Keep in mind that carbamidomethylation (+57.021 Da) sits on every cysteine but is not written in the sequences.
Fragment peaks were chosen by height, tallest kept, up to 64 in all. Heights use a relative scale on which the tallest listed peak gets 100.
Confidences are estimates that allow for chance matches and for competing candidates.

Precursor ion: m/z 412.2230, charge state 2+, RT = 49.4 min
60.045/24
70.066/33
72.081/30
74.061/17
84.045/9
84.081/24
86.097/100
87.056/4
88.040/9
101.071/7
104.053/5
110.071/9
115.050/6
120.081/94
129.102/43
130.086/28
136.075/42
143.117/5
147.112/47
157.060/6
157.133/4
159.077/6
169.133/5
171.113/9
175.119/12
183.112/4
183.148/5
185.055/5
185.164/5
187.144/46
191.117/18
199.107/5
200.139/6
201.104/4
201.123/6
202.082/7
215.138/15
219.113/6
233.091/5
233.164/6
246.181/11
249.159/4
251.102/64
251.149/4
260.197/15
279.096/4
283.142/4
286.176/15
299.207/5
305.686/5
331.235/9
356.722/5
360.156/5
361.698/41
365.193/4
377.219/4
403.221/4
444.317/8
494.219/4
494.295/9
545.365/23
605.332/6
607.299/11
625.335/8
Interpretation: FADLMVK (possible); else TPMSFLK (unlikely)
Different peptides fit this precursor.
Precursor neutral mass: 822.431 Da
Marked peaks for the leading candidate:
147.112 → y1 +K
246.181 → y2 +V
377.219 → y3 +M
605.332 → y5 +DL
219.113 → b2 +FA
129.102 → y1-H2O
130.086 → y1-NH3
201.104 → b2-H2O
191.117 → a2
403.221 → parent-H2O++
360.156 → int. DLM
72.081 → imm(V)
84.081 → imm(K-NH3)
86.097 → imm(L/I)
88.040 → imm(D)
104.053 → imm(M)
120.081 → imm(F)

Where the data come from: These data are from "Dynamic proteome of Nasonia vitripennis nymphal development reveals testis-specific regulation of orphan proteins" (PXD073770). The sample comes from Nasonia vitripennis. Digestion was done with trypsin. Data acquired on Q Exactive HF.